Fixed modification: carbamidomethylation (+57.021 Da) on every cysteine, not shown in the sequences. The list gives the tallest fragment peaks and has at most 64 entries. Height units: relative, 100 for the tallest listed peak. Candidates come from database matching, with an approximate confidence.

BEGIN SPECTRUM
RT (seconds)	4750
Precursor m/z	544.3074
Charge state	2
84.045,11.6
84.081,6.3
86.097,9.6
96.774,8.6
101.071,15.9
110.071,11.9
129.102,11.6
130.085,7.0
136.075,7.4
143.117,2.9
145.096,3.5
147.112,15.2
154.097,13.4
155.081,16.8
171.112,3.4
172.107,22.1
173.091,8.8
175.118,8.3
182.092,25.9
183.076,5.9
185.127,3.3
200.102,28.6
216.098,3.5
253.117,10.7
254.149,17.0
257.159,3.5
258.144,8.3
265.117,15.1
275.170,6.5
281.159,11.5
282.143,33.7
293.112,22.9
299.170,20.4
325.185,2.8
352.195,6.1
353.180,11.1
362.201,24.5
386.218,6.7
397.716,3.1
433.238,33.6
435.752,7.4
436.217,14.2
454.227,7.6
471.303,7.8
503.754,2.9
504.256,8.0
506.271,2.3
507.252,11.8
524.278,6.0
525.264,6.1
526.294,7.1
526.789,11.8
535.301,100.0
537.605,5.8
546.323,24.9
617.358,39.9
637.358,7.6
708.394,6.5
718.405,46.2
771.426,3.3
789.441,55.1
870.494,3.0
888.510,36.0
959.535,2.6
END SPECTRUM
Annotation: 147.112 (y1) | 275.170 (y2) | 362.201 (y3) | 433.238 (y4) | 546.323 (y5) | 617.358 (y6) | 718.405 (y7) | 789.441 (y8) | 888.510 (y9) | 200.102 (b2) | 299.170 (b3) | 129.102 (y1-H2O) | 130.085 (y1-NH3) | 257.159 (y2-H2O) | 258.144 (y2-NH3) | 771.426 (y8-H2O) | 386.218 (y8-H2O²⁺) | 870.494 (y9-H2O) | 435.752 (y9-H2O²⁺) | 182.092 (b2-H2O) | 183.076 (b2-NH3) | 281.159 (b3-H2O) | 282.143 (b3-NH3) | 352.195 (b4-H2O) | 353.180 (b4-NH3) | 454.227 (b5-NH3) | 524.278 (b6-H2O) | 525.264 (b6-NH3) | 637.358 (b7-H2O) | 708.394 (b8-H2O) | 101.071 (a1) | 172.107 (a2) | 535.301 (parent-H2O²⁺) | 143.117 (internal AV-CO) | 145.096 (internal AT-CO) | 155.081 (internal AT-H2O) | 171.112 (internal AV) | 173.091 (internal AT) | 185.127 (internal AI) | 216.098 (internal SQ) | 84.045 (imm(Q-NH3)) | 84.081 (imm(K-NH3)) | 86.097 (imm(L/I))
Best candidate: QAVATAIASQK
How sure: very high
Could also be: -
Mods: none
Calculated mass: 1086.6033 Da
Precursor error: -2.8 ppm
Intensity explained: 79%
Observed mass: 1086.600 Da
Order taken from the database: Q1-A2

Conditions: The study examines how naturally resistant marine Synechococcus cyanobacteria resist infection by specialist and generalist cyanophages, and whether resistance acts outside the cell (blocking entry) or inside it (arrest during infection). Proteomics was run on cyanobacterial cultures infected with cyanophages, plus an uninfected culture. Sample details: organism: Synechococcus; treatment: cyanophage infection. Proteolysis: trypsin. These are HCD spectra acquired on Q Exactive.